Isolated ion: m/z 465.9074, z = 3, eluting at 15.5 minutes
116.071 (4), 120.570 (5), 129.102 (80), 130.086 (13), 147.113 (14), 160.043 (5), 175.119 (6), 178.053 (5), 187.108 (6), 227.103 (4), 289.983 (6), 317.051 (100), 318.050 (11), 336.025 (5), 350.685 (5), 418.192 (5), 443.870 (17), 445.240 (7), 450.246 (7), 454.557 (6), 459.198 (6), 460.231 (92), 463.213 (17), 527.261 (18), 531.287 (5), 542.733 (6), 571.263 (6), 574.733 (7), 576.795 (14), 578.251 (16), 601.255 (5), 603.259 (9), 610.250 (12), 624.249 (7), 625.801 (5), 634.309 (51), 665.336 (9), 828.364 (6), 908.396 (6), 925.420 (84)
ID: KDVKPM(+31.99)SQQFR (0.90)
PTMs: dioxidation on M6
Molecular formula: C59H98N18O19S
Monoisotopic mass: 1394.6976 Da
Mass error: +2.0 ppm
Bonds covered: 8 of 10
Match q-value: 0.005
From protein: Zinc finger protein sdc-3 (sdc-3, P34706)
Location: 2008-2018
Taxon: Caenorhabditis elegans
Precursor neutral mass: 1394.700 Da
Order not shown by the fragments: S7-Q8, Q9-F10
Assigned peaks:
175.119  y1+ +R
450.246  y3+ +QF
665.336  y5+ +SQ
828.364  y6+ +M(+31.99)
925.420  y7+ +P
463.213  y7++
527.261  y8++ +K
576.795  y9++ +V
634.309  y10++ +D
908.396  y7-NH3+
625.801  y10-NH3++
227.103  b2-NH3+
460.231  precursor-NH3+++

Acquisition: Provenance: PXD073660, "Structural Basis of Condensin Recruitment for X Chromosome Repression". This one is from Caenorhabditis elegans. Experimental condition: treatment: BS3 cross-linking; dose: 0.5 mM BS3; extract: in-gel trypsin digest of cross-linked bands. Enzyme used for proteolysis: trypsin. Acquisition was done on Orbitrap Ascend.